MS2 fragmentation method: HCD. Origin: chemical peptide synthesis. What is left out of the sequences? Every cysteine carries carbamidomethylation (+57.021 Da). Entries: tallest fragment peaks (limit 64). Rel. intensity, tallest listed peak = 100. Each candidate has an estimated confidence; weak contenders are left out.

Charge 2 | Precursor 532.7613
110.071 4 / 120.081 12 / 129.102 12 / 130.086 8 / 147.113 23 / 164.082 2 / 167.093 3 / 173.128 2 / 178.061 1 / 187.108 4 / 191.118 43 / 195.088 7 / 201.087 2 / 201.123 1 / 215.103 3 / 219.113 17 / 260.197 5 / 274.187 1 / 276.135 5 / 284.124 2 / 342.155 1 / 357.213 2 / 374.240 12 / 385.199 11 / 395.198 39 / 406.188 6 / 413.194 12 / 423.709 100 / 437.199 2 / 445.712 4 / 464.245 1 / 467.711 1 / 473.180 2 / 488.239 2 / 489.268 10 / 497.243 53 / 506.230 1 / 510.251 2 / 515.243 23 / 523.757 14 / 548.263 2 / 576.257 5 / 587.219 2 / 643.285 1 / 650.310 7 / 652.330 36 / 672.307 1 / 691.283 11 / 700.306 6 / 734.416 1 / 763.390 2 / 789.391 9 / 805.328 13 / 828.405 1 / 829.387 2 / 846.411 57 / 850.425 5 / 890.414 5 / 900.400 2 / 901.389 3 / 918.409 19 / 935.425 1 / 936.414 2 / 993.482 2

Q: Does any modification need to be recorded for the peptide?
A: The answer is no.

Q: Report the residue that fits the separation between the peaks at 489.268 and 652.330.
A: A gap of 163.062 fits tyrosine (Y), residue mass 163.063.

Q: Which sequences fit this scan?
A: AFGHYDNLK, secure, 99%

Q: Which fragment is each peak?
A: 423.709 y7^2 | 846.411 y7 | 497.243 y8^2 | 191.118 a2 | 395.198 y6^2 | 652.330 y5 | 147.113 y1 | 918.409 b8 | 219.113 b2 | 523.757 precursor-H2O^2 | 805.328 b7 | 129.102 y1-H2O | 374.240 y3 | 413.194 b4 | 120.081 imm. F | 691.283 b6 | 385.199 a4 | 489.268 y4 | 789.391 y6 | 130.086 y1-NH3 | 195.088 internal GH | 260.197 y2 | 890.414 a8 | 576.257 b5 | 276.135 b3 | 110.071 imm. H | 167.093 internal GH-CO | 901.389 b8-NH3 | 548.263 a5 | 993.482 y8 | 473.180 internal GHYD | 829.387 y7-NH3 | 900.400 b8-H2O | 357.213 y3-NH3 | 488.239 y8-H2O^2 | 828.405 y7-H2O | 342.155 internal FGH

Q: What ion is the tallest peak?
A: Ion: y7^2. m/z: 423.709. Corresponds to the last 7 residues (GHYDNLK), charge 2+.

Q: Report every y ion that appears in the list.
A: y1, y2, y3, y4, y5, y6, y7 and y8.